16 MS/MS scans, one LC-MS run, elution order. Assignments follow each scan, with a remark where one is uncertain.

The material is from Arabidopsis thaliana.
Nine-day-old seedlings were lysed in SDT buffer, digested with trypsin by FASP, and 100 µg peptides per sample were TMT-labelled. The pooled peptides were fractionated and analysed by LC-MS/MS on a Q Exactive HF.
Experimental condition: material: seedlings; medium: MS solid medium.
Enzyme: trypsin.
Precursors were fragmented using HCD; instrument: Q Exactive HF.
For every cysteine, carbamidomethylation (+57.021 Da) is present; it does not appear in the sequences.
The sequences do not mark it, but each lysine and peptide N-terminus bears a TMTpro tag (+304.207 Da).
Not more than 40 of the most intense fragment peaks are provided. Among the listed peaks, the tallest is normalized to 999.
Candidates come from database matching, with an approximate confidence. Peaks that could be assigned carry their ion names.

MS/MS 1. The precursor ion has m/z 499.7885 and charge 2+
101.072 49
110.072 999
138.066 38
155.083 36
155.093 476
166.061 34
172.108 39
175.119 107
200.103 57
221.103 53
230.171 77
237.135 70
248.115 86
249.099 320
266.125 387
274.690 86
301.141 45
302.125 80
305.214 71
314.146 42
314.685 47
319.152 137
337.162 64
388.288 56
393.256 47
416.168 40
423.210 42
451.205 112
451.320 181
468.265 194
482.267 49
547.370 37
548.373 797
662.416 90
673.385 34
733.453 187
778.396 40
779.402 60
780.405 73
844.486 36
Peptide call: no peptide assigned

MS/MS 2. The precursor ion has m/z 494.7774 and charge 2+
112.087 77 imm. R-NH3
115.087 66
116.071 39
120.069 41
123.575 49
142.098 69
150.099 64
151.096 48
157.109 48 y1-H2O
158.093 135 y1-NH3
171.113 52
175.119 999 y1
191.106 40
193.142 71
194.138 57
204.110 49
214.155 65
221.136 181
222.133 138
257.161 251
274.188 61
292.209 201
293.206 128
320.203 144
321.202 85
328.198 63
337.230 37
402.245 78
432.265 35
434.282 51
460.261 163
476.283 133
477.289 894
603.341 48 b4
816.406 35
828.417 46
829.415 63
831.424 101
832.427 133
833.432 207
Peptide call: GPSGPNR [0.45]

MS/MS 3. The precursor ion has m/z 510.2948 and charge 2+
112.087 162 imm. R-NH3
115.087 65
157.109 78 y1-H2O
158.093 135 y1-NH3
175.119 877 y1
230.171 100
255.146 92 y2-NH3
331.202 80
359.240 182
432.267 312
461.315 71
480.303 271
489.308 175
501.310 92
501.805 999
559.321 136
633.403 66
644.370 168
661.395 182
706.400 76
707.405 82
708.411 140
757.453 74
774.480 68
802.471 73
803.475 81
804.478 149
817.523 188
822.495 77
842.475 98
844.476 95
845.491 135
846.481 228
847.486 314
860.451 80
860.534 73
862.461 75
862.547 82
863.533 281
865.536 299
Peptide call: TGSPTPR [0.25]; or SSPATPR [0.15]
More than one sequence is compatible with the scan.

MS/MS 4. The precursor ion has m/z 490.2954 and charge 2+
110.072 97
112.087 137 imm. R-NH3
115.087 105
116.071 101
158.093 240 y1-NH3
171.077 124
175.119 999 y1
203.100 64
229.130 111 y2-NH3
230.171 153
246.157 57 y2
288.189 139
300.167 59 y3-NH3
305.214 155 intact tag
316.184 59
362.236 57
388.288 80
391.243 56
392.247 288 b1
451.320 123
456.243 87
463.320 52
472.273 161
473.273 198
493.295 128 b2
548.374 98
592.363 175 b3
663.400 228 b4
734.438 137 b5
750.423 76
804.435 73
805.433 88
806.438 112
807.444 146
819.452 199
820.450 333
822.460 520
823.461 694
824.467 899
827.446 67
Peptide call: STVAAAR [0.90]
PTMs: only the fixed ones; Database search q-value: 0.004; Residues whose order the peaks leave open: none

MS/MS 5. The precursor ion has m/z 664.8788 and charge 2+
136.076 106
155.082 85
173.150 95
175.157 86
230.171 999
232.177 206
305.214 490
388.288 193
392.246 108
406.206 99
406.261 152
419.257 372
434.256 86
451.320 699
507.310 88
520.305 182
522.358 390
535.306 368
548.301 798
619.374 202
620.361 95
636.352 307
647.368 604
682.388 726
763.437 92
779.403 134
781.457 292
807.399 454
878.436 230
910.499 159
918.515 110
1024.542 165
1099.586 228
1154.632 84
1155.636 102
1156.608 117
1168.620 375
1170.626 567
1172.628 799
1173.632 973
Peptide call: not identified

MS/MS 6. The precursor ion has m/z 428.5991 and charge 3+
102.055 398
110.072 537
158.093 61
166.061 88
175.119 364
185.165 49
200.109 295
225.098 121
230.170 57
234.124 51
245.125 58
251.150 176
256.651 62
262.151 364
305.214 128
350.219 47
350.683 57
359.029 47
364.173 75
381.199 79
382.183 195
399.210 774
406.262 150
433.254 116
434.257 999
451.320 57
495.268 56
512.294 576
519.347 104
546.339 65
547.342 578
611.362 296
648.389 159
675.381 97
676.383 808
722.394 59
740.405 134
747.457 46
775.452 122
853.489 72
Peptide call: unknown
A peptide near this m/z would explain some peaks: ELEVIHSR (3+, m/z 429.58): y1 175.119 | y2 262.151 | y3 399.210 | y4 512.294 | b2 547.342 | y5 611.362 | b3 676.383 | y6 740.405 | b4 775.452 | y7 853.489

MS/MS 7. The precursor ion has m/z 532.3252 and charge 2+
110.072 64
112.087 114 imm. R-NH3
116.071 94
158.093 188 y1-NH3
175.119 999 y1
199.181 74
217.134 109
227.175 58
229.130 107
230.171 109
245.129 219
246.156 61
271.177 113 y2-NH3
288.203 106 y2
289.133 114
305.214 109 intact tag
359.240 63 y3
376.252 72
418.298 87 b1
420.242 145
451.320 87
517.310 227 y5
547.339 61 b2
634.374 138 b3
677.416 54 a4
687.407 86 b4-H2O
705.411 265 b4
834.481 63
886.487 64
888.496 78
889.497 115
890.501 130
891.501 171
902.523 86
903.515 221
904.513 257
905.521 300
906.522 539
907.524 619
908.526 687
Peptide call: LESAALR [0.65]; or LESAIAR [0.15]
More than one sequence is compatible with the scan.

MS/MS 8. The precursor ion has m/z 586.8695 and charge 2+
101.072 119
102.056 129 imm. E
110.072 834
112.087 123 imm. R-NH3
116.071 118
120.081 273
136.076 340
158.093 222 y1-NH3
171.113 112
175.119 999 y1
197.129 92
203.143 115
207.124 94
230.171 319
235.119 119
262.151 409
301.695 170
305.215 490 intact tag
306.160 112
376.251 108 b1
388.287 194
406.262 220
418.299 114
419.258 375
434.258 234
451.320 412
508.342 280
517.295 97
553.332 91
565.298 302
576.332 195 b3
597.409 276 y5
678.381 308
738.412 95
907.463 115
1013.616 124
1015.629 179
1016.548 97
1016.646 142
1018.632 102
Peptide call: AAEPLLVR [0.30]

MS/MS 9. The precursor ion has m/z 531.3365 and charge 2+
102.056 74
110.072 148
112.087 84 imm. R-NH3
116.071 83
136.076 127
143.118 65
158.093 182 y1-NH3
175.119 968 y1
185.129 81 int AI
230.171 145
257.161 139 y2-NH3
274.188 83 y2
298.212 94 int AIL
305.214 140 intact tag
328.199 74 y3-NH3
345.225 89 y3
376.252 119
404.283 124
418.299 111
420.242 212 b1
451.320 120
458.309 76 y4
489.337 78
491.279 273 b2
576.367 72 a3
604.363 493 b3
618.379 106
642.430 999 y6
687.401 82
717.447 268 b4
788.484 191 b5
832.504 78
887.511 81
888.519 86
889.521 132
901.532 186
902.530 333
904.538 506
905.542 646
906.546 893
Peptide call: DAILAVR [0.90]
PTMs: only the fixed ones; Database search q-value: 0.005; Residues whose order the peaks leave open: none

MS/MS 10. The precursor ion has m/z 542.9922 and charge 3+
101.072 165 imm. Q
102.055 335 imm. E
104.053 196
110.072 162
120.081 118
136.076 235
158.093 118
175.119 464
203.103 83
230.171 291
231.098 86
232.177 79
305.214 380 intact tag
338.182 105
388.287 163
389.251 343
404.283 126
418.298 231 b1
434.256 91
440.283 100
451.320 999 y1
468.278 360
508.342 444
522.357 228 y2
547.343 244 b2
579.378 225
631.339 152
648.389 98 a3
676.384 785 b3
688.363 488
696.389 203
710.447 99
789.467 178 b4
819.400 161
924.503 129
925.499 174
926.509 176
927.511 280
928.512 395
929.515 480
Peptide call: IEEIQSTAK [0.95]
PTMs: only the fixed ones; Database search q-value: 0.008; Residues whose order the peaks leave open: Q5-T7

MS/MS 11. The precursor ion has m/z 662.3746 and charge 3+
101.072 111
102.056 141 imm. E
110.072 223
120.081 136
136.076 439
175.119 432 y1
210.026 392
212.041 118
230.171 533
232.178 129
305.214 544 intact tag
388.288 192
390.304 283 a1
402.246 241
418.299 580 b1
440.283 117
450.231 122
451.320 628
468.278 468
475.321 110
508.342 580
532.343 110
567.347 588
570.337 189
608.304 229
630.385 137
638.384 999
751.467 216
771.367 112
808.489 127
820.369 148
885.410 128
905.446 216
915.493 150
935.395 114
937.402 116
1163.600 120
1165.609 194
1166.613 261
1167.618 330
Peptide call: ICADDSVAELKR [0.25]

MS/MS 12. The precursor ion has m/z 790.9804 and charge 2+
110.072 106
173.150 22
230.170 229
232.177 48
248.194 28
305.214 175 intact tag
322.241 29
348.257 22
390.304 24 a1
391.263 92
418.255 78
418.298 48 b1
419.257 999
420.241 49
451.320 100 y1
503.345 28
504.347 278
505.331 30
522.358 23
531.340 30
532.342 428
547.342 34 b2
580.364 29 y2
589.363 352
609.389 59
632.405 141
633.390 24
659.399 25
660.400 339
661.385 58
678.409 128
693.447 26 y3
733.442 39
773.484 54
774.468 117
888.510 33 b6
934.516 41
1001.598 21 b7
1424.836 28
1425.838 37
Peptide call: IEAGNVIEK [0.55]; or LEQNVLEK [0.20]
More than one sequence is compatible with the scan.

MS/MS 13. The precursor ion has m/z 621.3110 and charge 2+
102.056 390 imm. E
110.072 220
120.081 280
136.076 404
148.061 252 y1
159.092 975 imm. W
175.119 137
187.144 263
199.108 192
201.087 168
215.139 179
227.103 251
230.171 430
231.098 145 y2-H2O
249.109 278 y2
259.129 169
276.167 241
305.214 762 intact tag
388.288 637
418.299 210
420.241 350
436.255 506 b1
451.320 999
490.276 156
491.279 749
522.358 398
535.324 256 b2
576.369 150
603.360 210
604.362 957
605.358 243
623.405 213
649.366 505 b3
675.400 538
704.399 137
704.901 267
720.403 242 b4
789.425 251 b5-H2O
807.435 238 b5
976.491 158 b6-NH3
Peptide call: MVNASWTE [0.95]
PTMs: only the fixed ones; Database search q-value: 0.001; Residues whose order the peaks leave open: none

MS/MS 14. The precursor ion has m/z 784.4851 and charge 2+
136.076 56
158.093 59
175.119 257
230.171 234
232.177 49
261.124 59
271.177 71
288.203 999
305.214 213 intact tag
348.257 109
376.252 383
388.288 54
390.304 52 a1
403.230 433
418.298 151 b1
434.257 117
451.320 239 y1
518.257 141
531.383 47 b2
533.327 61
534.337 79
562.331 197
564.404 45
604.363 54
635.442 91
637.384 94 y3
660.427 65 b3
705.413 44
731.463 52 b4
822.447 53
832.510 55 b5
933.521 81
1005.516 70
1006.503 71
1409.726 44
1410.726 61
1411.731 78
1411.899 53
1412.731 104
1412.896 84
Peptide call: LLEATVGEK [0.90]
PTMs: only the fixed ones; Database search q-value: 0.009; Residues whose order the peaks leave open: G7-E8
Looks chimeric with: EVATLDALK (2+, m/z 784.48): b2 533.327 | y2 564.404 | b3 604.363 | y3 635.442 | b4 705.413 | b6 933.521

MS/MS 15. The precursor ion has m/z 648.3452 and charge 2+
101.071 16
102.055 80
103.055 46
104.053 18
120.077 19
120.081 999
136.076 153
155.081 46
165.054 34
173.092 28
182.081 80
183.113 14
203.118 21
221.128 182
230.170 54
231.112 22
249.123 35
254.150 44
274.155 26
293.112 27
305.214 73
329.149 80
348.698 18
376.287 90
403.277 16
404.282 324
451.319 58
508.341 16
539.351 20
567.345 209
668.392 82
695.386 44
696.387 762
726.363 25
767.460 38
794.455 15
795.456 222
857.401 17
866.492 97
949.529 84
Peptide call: unknown

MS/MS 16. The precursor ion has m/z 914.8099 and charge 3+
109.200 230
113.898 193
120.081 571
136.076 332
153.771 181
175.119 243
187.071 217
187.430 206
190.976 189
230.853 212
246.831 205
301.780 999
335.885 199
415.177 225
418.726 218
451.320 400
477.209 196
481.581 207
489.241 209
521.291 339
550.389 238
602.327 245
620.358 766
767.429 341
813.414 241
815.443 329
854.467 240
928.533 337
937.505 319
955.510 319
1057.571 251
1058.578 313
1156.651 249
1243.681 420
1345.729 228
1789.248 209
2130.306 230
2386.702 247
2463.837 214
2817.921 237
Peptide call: none found